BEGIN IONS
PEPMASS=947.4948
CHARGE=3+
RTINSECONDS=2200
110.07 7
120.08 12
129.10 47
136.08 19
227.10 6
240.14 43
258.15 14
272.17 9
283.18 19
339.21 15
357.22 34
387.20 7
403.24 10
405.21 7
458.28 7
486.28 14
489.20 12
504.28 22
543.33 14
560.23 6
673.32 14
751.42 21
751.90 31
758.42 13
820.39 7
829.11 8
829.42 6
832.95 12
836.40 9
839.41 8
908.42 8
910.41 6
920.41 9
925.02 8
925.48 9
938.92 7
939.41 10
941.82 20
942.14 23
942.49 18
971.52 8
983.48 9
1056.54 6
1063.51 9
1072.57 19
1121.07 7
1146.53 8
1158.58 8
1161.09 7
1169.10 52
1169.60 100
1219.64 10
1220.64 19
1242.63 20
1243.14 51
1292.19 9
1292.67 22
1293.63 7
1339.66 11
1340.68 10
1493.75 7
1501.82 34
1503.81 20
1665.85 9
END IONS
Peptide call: EKVFPEFDALYPGKFTNVTNGITPR
Certainty: 99%
Next best: none found
Modified residues: none
Theoretical neutral mass: 2839.4545 Da
From protein: Alpha-1,4 glucan phosphorylase (C3Y92_00230, A0A4V0YQB8)
Precursor neutral mass: 2839.463 Da
Order not fixed by the main ion series: E1-K2, P5-D8, P12-G13, N17-V18, T19-N20, G21-T23, P24-R25
Matched peaks: 120.08 = immonium F, 136.08 = immonium Y, 227.10 = int. PE, 240.14 = b2-H2O, 258.15 = b2, 272.17 = y2, 283.18 = int. PGK, 339.21 = b3-H2O, 357.22 = b3, 486.28 = y9++, 489.20 = int. PEFD, 504.28 = b4, 543.33 = y5, 673.32 = int. PEFDAL, 751.42 = y14++, 758.42 = y7, 832.95 = y15++, 925.02 = y17++, 941.82 = precursor-NH3+++, 971.52 = y9, 983.48 = b17-H2O++, 1063.51 = b9, 1072.57 = y10, 1158.58 = b10-H2O, 1169.10 = y21++, 1169.60 = y21++ isotope, 1219.64 = y11, 1242.63 = y22++, 1243.14 = y22++ isotope, 1292.19 = y23++, 1339.66 = b11, 1493.75 = b13, 1501.82 = y14

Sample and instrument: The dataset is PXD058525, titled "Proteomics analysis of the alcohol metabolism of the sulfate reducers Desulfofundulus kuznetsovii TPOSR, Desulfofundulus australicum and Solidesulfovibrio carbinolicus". The protease used was trypsin. The spectra come from Orbitrap Exploris 480, and fragmentation was by HCD.